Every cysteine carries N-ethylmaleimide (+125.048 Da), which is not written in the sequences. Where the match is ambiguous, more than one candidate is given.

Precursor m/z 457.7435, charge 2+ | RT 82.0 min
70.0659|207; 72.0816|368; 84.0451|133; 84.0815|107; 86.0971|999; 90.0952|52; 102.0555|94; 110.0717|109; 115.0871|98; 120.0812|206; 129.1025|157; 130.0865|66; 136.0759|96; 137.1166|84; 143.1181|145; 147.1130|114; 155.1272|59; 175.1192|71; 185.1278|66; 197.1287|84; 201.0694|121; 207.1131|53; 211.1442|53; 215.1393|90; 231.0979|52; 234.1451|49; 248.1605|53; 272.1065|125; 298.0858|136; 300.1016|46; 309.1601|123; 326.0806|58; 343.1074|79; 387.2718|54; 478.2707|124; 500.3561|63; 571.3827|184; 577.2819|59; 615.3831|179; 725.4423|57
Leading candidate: ACDLLVR
ID confidence: very high, 98%
Next best: nothing close
Modifications: only the fixed ones
Calculated monoisotopic mass: 913.4691 Da
Error: +3.6 ppm
Explained intensity: 38%
Bond coverage: 4 of 6
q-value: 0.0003
Source protein: GH14326p (Dmel\CG3045, Q9W282)
Species: Drosophila melanogaster
Peak labels:
- imm. V, 72.0816
- imm. L/I, 86.0971
- y1, 175.1192
- a2, 272.1065
- b2, 300.1016
- y3, 387.2718
- y4, 500.3561
- y5, 615.3831

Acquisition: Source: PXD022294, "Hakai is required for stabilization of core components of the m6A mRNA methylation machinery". The sample is from Drosophila melanogaster. Conditions of this sample: strain: S2R+; material: cells; silac mix: Hakai knockdown (heavy) vs lacZ control knockdown (light), forward. enzyme=trypsin. The fragmentation method was HCD, and the measurements were made on Q Exactive Plus.